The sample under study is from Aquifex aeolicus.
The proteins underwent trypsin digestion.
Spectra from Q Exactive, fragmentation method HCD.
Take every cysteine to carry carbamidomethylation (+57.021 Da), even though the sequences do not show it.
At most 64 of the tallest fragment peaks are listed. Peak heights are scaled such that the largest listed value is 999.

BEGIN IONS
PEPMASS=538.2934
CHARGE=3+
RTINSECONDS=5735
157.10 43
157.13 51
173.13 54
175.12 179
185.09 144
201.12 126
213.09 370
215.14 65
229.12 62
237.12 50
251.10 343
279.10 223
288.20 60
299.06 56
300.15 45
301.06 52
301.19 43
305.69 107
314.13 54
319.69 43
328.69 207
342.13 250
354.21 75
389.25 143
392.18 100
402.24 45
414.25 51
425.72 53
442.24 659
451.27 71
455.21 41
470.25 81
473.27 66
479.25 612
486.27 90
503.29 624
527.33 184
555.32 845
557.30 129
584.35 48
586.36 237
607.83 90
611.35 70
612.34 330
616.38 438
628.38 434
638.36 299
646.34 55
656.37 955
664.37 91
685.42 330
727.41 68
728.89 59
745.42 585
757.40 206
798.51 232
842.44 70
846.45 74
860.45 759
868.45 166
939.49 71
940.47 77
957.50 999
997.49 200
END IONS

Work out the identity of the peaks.
175.12: y1; 288.20: y2; 389.25: y3; 503.29: y4; 616.38: y5; 745.42: y6; 860.45: y7; 957.50: y8; 479.25: y8++; 442.24: b4; 555.32: b5; 656.37: b6; 328.69: b6++; 868.45: b8; 997.49: b9; 486.27: y4-NH3; 727.41: y6-H2O; 842.44: y7-H2O; 939.49: y8-H2O; 940.47: y8-NH3; 470.25: y8-H2O++; 638.36: b6-H2O; 319.69: b6-H2O++; 425.72: b8-H2O++; 414.25: a4; 527.33: a5; 628.38: a6; 157.10: internal VG; 185.09: internal PD-CO; 213.09: internal PD; 215.14: internal LT; 300.15: internal GEL; 314.13: internal TPD; 342.13: internal PDE; 455.21: internal PDEL

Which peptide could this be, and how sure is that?
RVGELTPDELNTLR
Confidence in the match: confident, 99%
Other possibilities: none

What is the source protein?
Small ribosomal subunit protein uS13 (rpsM, O66486), residues 44 to 57.

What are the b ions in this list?
b4, b5, b6, b8 and b9.